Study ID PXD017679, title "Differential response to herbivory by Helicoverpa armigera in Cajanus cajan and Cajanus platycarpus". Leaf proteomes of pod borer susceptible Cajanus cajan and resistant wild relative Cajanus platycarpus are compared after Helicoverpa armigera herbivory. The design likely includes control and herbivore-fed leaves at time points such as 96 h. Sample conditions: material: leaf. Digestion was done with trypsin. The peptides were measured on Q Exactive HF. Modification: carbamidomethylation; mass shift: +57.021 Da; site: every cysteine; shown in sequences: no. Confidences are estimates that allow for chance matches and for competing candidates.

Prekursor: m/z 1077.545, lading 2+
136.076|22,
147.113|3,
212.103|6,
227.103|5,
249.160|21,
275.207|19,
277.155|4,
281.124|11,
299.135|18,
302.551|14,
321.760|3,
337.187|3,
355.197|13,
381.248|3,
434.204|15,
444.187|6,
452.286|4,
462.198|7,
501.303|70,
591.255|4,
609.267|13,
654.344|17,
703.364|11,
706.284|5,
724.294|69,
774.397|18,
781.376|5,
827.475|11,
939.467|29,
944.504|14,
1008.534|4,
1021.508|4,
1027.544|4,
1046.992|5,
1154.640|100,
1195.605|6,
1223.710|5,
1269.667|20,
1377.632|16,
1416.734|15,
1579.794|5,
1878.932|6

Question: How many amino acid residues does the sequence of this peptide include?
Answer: A total of 20 residues.

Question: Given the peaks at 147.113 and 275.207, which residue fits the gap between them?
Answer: A difference of 128.094 is observed; it matches lysine (K), residue mass 128.095.

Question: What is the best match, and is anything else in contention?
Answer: LYPGGSYFDPLGLASDPEKK
Match confidence: 0.99

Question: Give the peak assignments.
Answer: 136.076 [Y immonium], 147.113 [y1], 212.103 [int. PGG], 227.103 [int. PE], 249.160 [a2], 275.207 [y2], 277.155 [b2], 299.135 [int. PGGS], 337.187 [int. PEK-H2O], 355.197 [int. PEK], 381.248 [int. PLGL], 452.286 [int. PLGLA], 462.198 [int. PGGSY], 501.303 [y4], 609.267 [int. PGGSYF], 703.364 [y6], 774.397 [y7], 939.467 [y18(2+)], 944.504 [y9], 1154.640 [y11], 1269.667 [y12], 1416.734 [y13], 1579.794 [y14]

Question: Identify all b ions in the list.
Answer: b2.

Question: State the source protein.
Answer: Chlorophyll a-b binding protein, chloroplastic (KK1_024397, A0A151SGA6), residues 164 to 183.